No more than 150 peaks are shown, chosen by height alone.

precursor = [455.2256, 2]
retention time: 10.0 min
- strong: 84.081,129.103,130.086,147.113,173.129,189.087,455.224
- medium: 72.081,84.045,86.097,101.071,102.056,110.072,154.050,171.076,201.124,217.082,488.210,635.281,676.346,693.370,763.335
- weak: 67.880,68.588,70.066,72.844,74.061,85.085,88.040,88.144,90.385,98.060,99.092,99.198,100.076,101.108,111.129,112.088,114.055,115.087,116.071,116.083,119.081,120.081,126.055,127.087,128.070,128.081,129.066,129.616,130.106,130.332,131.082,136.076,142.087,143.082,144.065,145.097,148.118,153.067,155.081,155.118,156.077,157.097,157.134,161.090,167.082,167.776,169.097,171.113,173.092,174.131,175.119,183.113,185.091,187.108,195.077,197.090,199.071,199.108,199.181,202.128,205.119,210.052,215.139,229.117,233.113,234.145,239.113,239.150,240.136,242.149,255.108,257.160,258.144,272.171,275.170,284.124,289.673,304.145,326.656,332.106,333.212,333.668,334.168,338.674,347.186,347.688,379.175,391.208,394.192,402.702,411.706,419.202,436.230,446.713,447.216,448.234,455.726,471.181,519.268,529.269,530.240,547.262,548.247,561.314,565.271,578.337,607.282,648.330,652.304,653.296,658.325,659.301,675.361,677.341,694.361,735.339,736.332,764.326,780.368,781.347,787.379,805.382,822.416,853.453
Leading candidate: SEDRFQK
Match confidence: confident, 99%
Alternatives: none found
Modified residues: none | Elemental formula: C38H60N12O14 | Monoisotopic mass: 908.4352 Da | Matched intensity: 57% | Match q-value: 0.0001 | Protein match: Nuclear Pore complex Protein (npp-9, Q86G90) | Location: 54-60 | Neutral mass: 908.437 Da | Residues the ladder does not order: none
Interpreted peaks: 147.113 y1 | 275.170 y2 | 578.337 y4 | 289.673 y4 2+ | 693.370 y5 | 347.186 y5 2+ | 822.416 y6 | 411.706 y6 2+ | 217.082 b2 | 332.106 b3 | 488.210 b4 | 635.281 b5 | 763.335 b6 | 129.103 y1-H2O | 130.086 y1-NH3 | 257.160 y2-H2O | 258.144 y2-NH3 | 561.314 y4-NH3 | 675.361 y5-H2O | 676.346 y5-NH3 | 338.674 y5-NH3 2+ | 805.382 y6-NH3 | 402.702 y6-H2O 2+ | 199.071 b2-H2O | 471.181 b4-NH3 | 189.087 a2 | 607.282 a5 | 735.339 a6 | 446.713 prec-NH3 2+ | 455.224 prec 2+ | 419.202 int DRF | 547.262 int DRFQ | 548.247 int EDRF | 84.045 immonium E-H2O | 84.081 immonium K-NH3 | 88.040 immonium D | 101.071 immonium Q | 101.108 immonium K | 102.056 immonium E | 112.088 immonium R-NH3 | 120.081 immonium F | 85.085 immonium K-NH3 isotope | 130.106 y1-H2O isotope | 148.118 y1 isotope | 347.688 y5 2+ isotope | 447.216 prec-NH3 2+ isotope | 455.726 prec 2+ isotope

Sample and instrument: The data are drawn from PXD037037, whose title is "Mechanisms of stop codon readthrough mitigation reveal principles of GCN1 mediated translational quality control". Species listed for the study: Caenorhabditis elegans and Homo sapiens. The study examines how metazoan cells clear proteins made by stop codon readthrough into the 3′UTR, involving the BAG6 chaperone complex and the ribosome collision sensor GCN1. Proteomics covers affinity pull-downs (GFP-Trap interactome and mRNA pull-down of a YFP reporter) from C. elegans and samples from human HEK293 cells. Peptides were generated by digestion with trypsin. For these measurements the instrument was Q Exactive HF and fragmentation was done by HCD.